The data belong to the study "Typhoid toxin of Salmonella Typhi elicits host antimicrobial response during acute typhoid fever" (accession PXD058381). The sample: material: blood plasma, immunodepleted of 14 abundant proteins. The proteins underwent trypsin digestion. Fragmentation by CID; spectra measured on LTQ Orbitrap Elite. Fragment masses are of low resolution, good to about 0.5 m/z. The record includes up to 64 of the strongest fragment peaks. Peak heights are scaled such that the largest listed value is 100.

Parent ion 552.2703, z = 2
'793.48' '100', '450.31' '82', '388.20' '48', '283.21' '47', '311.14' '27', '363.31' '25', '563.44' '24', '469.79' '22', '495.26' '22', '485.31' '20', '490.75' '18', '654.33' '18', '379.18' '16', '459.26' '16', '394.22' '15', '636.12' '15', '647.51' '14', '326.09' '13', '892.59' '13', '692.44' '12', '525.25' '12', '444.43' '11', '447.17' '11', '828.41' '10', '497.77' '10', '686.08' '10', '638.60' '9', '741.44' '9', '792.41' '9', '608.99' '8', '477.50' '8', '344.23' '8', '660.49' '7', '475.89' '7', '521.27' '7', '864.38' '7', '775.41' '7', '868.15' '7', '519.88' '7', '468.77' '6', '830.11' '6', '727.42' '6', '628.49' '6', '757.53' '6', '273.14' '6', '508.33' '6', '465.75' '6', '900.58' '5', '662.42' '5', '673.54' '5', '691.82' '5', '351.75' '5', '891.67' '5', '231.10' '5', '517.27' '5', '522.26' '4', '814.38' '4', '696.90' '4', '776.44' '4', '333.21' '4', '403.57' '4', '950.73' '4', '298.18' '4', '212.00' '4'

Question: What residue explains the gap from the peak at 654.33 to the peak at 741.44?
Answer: The residue matching the gap of 87.11 is serine (S), residue mass 87.03.

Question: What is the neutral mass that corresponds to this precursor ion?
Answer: M = (m/z − 1.00728) × 2 = 1102.526 Da.

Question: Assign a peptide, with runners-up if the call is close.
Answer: FYTELSSTR (99%)

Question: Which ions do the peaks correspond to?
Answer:
a2: 283.21
b2: 311.14
y3: 363.31
y7-H2O 2+: 388.20
b3-H2O: 394.22
y4: 450.31
y5: 563.44
b5: 654.33
y6: 692.44
b6: 741.44
y7-H2O: 775.41
y7: 793.48
b7: 828.41

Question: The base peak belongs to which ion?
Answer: For m/z 793.48, the assignment is y7: the last 7 residues (TELSSTR), charge 1+.